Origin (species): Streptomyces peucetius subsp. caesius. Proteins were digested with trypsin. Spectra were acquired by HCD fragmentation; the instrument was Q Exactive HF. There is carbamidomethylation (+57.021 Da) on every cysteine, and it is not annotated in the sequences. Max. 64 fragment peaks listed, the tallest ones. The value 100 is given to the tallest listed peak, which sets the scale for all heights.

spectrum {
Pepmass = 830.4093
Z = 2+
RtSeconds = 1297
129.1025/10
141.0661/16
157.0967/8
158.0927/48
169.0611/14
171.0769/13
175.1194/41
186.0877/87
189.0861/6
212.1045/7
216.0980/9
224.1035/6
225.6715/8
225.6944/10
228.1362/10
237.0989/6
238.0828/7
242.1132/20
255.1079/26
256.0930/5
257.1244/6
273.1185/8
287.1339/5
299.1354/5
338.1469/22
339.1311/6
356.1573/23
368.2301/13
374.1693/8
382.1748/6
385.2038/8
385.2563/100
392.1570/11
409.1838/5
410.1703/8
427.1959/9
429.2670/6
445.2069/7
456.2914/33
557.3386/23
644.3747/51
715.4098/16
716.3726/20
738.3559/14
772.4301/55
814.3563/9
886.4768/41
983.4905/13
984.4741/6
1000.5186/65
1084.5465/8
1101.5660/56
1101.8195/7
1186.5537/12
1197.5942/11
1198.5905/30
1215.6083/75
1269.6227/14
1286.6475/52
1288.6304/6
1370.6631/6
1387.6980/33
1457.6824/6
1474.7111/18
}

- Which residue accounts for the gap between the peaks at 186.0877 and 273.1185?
  The spacing of 87.0308 matches serine (S), whose residue mass is 87.0320.

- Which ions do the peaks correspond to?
  - y3+, 385.2563
- b2+, 186.0877
- y12+, 1215.6083
- y10+, 1000.5186
- y11+, 1101.5660
- y8+, 772.4301
- y13+, 1286.6475
- y6+, 644.3747
- a2+, 158.0927
- y9+, 886.4768
- y1+, 175.1194
- y14+, 1387.6980
- y4+, 456.2914
- y12-NH3+, 1198.5905
- b3-H2O+, 255.1079
- b4-H2O+, 356.1573
- y5+, 557.3386
- y15+, 1474.7111
- y7+, 715.4098
- y13-NH3+, 1269.6227
- b2-NH3+, 169.0611
- y3-NH3+, 368.2301
- int(ST-H2O), 171.0769
- y10-NH3+, 983.4905
- y12-H2O+, 1197.5942
- b5-H2O+, 427.1959
- int(NT), 216.0980
- b3+, 273.1185
- y11-NH3+, 1084.5465
- b4+, 374.1693
- b5+, 445.2069
- int(ST), 189.0861
- y14-NH3+, 1370.6631
- b3-NH3+, 256.0930
- int(TAN), 287.1339

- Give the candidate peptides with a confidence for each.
  NASTANTNNGASTAPLR
P(correct): 99%

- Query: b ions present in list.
  b2, b3, b4 and b5.